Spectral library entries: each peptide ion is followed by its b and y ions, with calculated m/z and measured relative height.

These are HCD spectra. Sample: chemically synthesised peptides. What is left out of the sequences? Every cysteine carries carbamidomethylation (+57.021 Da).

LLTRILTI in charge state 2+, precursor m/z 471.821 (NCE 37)
132.1019	32	y(1)
227.1754	14	b(2)
233.1496	31	y(2)
242.6657	5	b(4)++
299.2078	1	b(5)++
328.2231	5	b(3)
346.2336	1	y(3)
406.2737	1	b(7)++
484.3242	52	b(4)
597.4083	30	b(5)
615.4188	6	y(5)
710.4923	21	b(6)
716.4665	100	y(6)
811.5400	13	b(7)
829.5505	33	y(7)

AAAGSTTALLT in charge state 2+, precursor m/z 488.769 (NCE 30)
120.0655	100	y(1)
143.0815	18	b(2)
233.1496	12	y(2)
619.3661	7	y(6)
631.3046	7	b(8)
744.3887	10	b(9)
763.4196	13	y(8)

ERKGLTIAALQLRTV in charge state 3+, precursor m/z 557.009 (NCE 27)
118.0863	2	y(1)
219.1339	7	y(2)
286.1510	2	b(2)
292.6794	1	b(5)++
308.6925	8	y(5)++
343.2032	6	b(6)++
365.2345	20	y(6)++
375.2350	19	y(3)
399.7452	19	b(7)++
400.7531	5	y(7)++
414.2459	5	b(3)
435.2638	30	b(8)++
436.2716	6	y(8)++
470.7823	39	b(9)++
488.3191	57	y(4)
492.8137	3	y(9)++
527.3244	29	b(10)++
584.3515	11	b(5)
591.3537	19	b(11)++
616.3777	100	y(5)
628.3903	1	y(12)++
647.8957	5	b(12)++
685.3992	11	b(6)
725.9463	11	b(13)++
729.4617	56	y(6)
770.4883	3	y(14)++
776.4701	3	b(14)++
798.4832	15	b(7)
800.4988	60	y(7)
869.5203	12	b(8)
871.5359	49	y(8)
940.5574	14	b(9)
984.6201	4	y(9)
1053.6415	5	b(10)

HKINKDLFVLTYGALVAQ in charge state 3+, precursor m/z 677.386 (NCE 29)
147.0764	16	y(1)
218.1135	11	y(2)
247.1477	2	b(4)++
266.1612	2	b(2)
317.1819	1	y(3)
498.7849	2	b(8)++
548.3191	3	b(9)++
604.8611	6	b(10)++
655.3850	5	b(11)++
736.4100	2	b(6)
736.9166	6	b(12)++
765.4274	25	b(13)++
800.9459	100	b(14)++
849.4941	3	b(7)
857.4880	67	b(15)++
907.0222	16	b(16)++
942.5407	9	b(17)++
996.5625	3	b(8)
1095.6310	5	b(9)
1208.7150	3	b(10)

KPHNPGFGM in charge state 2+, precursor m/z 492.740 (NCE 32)
150.0583	100	y(1)
207.0798	94	y(2)
226.1550	46	b(2)
316.1692	57	b(6)++
354.1482	14	y(3)
363.2139	19	b(3)
389.7034	37	b(7)++
418.2141	30	b(8)++
477.2568	35	b(4)
508.2224	80	y(5)
631.3311	56	b(6)
759.3243	11	y(7)
778.3995	54	b(7)
835.4210	31	b(8)
856.3770	12	y(8)

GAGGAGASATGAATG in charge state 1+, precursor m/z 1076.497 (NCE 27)
186.0873	2	b(3)
243.1088	3	b(4)
314.1459	19	b(5)
371.1674	8	b(6)
376.1827	7	y(5)
442.2045	23	b(7)
477.2303	22	y(6)
529.2365	33	b(8)
548.2675	22	y(7)
600.2736	56	b(9)
635.2995	40	y(8)
701.3213	72	b(10)
706.3366	11	y(9)
758.3428	36	b(11)
763.3581	20	y(10)
829.3799	96	b(12)
834.3952	8	y(11)
891.4166	9	y(12)
900.4170	100	b(13)
948.4381	27	y(13)
1001.4647	67	b(14)

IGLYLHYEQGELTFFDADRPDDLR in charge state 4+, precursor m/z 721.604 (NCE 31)
171.1128	11	b(2)
175.1190	12	y(1)
284.1969	4	b(3)
288.2030	100	y(2)
386.2090	11	y(6)++
403.2299	9	y(3)
479.2411	12	y(8)++
536.7545	7	y(9)++
610.2888	20	y(10)++
615.3097	4	y(5)
652.3195	2	b(11)++
683.8229	22	y(11)++
697.4032	4	b(6)
734.3468	34	y(12)++
771.4108	5	y(6)
775.3575	17	y(19)+++
790.8888	16	y(13)++
813.0521	2	y(20)+++
855.4101	3	y(14)++
860.4665	4	b(7)
867.4066	5	y(21)+++
883.9208	14	y(15)++
905.1013	3	y(22)+++
924.1085	21	y(23)+++
947.9501	6	y(16)++
957.4749	4	y(8)
989.5091	8	b(8)
1012.4714	11	y(17)++
1094.0031	15	y(18)++
1117.5676	3	b(9)
1162.5326	6	y(19)++
1174.5891	4	b(10)
1219.5702	3	y(10)
1303.6317	7	b(11)
1416.7158	2	b(12)

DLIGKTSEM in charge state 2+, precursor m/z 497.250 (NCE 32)
150.0583	32	y(1)
229.1183	75	b(2)
279.1009	6	y(2)
342.2024	4	b(3)
366.1329	2	y(3)
383.1942	5	y(7)++
399.2238	2	b(4)
595.2756	14	y(5)
628.3665	2	b(6)
652.2971	100	y(6)
715.3985	2	b(7)
765.3811	56	y(7)
844.4411	2	b(8)